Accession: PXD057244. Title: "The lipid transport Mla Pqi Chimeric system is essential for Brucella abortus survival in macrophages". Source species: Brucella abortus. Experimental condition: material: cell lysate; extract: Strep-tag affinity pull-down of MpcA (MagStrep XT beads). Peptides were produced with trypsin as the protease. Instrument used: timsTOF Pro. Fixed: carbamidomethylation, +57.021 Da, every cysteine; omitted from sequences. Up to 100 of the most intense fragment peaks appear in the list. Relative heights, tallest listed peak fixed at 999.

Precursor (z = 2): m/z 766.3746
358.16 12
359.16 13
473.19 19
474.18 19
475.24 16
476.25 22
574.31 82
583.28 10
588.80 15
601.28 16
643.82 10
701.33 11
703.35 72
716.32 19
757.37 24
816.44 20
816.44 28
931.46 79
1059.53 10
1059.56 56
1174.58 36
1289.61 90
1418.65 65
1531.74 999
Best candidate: IEDDKDLEVWNR (prob. 0.99)
Chemical formula: C66H102N18O24
Calculated monoisotopic mass: 1530.7314 Da
Mass error: +2.1 ppm
Intensity explained: 94%
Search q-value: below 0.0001
Organism: Brucella abortus
Observed mass: 1530.735 Da
Peak assignments: 358.16 is b3+ | 359.16 is int DDK | 473.19 is b4+ | 474.18 is int DDKD | 475.24 is y3+ | 574.31 is y4+ | 601.28 is b5+ | 703.35 is y5+ | 716.32 is b6+ | 757.37 is precursor-H2O++ | 816.44 is y6+ | 931.46 is y7+ | 1059.56 is y8+ | 1174.58 is y9+ | 1289.61 is y10+ | 1418.65 is y11+ | 1531.74 is precursor+